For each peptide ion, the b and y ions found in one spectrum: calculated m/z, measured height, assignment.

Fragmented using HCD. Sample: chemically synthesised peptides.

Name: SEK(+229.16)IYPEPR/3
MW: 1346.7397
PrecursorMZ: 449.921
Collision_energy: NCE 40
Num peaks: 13
175.119 480 y1
217.082 130 b2
249.637 40 y4++
272.172 999 y2
287.674 60 b3++
344.216 20 b4++
401.214 40 y3
498.267 609 y4
566.340 20 y7++
574.340 669 b3
661.330 110 y5
687.424 100 b4
774.414 20 y6

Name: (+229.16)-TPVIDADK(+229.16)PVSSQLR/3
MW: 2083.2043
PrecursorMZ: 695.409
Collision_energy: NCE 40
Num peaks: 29
175.119 579 y1
288.203 90 y2
331.218 939 b1
345.201 20 y6++
416.262 50 y3
503.294 80 y4
527.339 330 b3
572.356 999 y8++
590.326 140 y5
629.869 40 y9++
640.423 90 b4
649.890 210 b8++
665.388 440 y10++
689.394 90 y6
698.416 30 b9++
722.901 90 y11++
755.450 290 b5
779.444 130 y12++
786.447 579 y7
791.466 40 b11++
826.487 70 b6
828.978 40 y13++
877.504 280 y14++
941.514 230 b7
1143.705 140 y8
1258.732 30 y9
1329.769 50 y10
1444.796 80 y11
1557.880 40 y12

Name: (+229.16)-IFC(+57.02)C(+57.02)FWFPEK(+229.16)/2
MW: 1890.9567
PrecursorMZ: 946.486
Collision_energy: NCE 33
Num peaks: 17
343.254 430 b1
376.276 350 y1
490.323 170 b2
505.318 30 y2
602.371 999 y3
650.353 90 b3
749.440 300 y4
810.384 100 b4
935.519 130 y5
957.452 190 b5
1082.587 50 y6
1143.532 180 b6
1242.618 40 y7
1290.600 190 b7
1402.649 40 y8
1516.695 20 b9
1549.717 50 y9

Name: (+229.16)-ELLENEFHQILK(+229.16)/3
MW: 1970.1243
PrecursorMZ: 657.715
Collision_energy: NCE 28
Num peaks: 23
359.213 60 b1
365.755 20 y4++
376.276 480 y1
434.284 509 y5++
472.297 60 b2
489.360 999 y2
507.819 200 y6++
572.340 30 y7++
585.381 100 b3
602.444 949 y3
621.322 579 b8++
629.361 70 y8++
685.351 749 b9++
714.424 160 b4
730.502 659 y4
741.893 300 b10++
798.435 70 b11++
806.967 20 y11++
828.466 100 b5
867.561 130 y5
957.509 340 b6
1104.578 330 b7
1241.636 30 b8

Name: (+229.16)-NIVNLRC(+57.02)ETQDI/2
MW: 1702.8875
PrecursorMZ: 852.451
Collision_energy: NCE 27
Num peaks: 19
344.213 90 b1
375.187 20 y3
457.297 80 b2
470.301 20 b6++
476.235 10 y4
550.316 10 b7++
556.366 60 b3
614.837 100 b8++
665.361 30 b9++
670.409 40 b4
729.390 140 b10++
783.493 30 b5
786.904 999 b11++
921.409 30 y7
939.594 10 b6
1034.494 10 y8
1148.536 40 y9
1247.605 50 y10
1360.689 30 y11